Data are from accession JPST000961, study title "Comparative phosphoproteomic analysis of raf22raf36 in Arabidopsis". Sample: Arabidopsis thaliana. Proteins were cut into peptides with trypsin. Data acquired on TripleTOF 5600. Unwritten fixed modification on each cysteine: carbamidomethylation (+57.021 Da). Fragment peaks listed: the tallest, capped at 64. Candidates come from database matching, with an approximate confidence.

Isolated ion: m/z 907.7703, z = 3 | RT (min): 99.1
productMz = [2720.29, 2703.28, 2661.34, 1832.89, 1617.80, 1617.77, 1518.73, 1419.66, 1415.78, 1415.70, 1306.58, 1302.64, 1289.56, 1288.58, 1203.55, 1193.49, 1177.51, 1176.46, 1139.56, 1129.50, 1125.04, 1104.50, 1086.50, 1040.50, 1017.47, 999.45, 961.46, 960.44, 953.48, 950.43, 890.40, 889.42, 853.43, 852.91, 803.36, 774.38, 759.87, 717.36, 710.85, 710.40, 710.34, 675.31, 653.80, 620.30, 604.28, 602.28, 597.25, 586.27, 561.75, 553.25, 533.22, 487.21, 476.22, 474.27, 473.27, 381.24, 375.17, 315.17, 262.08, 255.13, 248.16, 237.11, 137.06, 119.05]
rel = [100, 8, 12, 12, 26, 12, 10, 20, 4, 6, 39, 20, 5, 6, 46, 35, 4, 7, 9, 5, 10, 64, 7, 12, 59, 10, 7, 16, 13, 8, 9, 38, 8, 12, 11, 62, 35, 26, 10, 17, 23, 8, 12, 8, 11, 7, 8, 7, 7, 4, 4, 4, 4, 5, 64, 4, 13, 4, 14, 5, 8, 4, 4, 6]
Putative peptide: NMITGAAQM[+31.9898]DGAILVVSGADGPM[+15.9949]PQTK, 55%; alternatively NM[+31.9898]ITGAAQMDGAILVVSGADGPM[+15.9949]PQTK, 30%; alternatively anything else, 15%
Precursor neutral mass: 2720.289 Da
Annotated peaks under the best match: 248.16 y2+, 473.27 y4+, 602.28 y12++, 620.30 y5+, 717.36 y6+, 774.38 y7+, 889.42 y8+, 950.43 b9+, 960.44 y9+, 999.45 y10-H2O+, 1017.47 y10+, 1040.50 y11-CH4SO+, 1086.50 y11-H2O+, 1104.50 y11+, 1176.46 b12-NH3+, 1193.49 b12+, 1203.55 y12+, 1288.58 b13-H2O+, 1289.56 b13-NH3+, 1302.64 y13+, 1306.58 b13+, 1415.70 y14+, 1419.66 b14+, 1518.73 b15+, 1617.80 b16+, 1832.89 b19+